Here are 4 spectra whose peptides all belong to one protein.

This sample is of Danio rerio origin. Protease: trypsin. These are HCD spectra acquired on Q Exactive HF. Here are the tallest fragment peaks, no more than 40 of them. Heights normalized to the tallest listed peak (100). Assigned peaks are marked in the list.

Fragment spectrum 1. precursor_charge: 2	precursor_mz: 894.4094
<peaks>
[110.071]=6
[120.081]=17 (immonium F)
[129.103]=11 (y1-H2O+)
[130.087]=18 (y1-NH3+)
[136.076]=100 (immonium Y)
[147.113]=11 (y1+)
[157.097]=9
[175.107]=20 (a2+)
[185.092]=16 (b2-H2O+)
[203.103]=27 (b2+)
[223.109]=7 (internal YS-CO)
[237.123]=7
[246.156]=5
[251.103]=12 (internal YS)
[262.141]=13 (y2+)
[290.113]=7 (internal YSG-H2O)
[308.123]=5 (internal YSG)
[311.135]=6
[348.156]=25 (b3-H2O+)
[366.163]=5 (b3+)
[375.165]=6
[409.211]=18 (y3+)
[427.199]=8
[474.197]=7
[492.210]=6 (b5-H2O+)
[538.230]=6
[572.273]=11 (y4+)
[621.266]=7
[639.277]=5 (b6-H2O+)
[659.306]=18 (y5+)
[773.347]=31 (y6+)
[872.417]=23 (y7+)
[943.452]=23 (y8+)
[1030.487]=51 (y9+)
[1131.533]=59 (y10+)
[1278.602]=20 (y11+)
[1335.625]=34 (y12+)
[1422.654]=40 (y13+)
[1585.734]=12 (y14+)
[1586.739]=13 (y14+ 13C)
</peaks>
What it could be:
- TTYSGFTSAVNSYFDK: high

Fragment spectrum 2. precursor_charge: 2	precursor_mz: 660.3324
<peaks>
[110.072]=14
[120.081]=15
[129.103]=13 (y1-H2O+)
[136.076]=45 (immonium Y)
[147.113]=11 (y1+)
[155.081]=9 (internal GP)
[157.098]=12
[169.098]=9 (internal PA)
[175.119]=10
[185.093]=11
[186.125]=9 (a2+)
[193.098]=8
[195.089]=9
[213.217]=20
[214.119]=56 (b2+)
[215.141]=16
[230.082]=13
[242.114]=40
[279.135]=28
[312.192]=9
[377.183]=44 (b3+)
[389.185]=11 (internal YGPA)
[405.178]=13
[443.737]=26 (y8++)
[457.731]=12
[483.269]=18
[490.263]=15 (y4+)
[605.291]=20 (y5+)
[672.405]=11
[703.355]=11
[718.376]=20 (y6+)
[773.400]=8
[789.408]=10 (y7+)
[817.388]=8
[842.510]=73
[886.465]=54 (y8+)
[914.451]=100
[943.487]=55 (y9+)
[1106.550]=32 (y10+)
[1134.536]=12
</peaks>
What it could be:
- VNYGPALDSQQK: high
Probable second peptide in the scan: SPGYPGNYPPNR (2+), giving y1+ 175.12, b2+ 185.09, b3+ 242.11, b4+ 405.18, y4+ 483.27, y8+ 914.45, y10+ 1134.54

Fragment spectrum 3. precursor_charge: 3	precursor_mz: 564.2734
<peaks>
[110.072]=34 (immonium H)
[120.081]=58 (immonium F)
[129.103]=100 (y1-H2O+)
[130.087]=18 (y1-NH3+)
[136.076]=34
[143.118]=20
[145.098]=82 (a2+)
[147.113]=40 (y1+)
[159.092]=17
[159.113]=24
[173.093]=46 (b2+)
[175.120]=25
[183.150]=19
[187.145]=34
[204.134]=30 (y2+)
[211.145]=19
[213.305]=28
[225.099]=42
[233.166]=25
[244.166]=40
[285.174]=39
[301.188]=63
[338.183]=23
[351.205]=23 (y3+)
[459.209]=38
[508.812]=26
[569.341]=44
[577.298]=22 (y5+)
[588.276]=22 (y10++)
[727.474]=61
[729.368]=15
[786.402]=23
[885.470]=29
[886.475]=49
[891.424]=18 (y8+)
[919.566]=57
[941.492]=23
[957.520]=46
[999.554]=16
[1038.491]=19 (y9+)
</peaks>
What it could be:
- ATETIHFAENPEFGK: high

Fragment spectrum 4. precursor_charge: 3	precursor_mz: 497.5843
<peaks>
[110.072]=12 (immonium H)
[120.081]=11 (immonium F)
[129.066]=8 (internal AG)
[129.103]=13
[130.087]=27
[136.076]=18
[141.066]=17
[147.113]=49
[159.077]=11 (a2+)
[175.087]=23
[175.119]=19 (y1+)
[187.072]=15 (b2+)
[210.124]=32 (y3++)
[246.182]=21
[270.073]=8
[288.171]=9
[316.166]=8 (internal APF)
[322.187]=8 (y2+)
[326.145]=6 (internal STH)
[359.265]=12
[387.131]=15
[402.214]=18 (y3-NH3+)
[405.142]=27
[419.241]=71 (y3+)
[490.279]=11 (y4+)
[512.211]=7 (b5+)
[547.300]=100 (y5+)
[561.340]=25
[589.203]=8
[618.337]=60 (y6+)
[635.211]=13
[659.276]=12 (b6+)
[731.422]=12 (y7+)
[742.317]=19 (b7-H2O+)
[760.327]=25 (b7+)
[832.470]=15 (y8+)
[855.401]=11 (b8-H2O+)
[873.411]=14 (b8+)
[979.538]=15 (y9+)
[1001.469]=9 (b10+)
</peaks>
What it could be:
- ADSTHFTLAGAPFR: high

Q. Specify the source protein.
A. Beta-galactosidase (si:dkey-224e22.2, A0A8M3AS61).

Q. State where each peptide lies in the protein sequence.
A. ADSTHFTLAGAPFR (52-65), TTYSGFTSAVNSYFDK (165-180), VNYGPALDSQQK (494-505), ATETIHFAENPEFGK (619-633).

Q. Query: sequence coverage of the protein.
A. Residues covered: 57; residues in the protein: 646; coverage: 9%.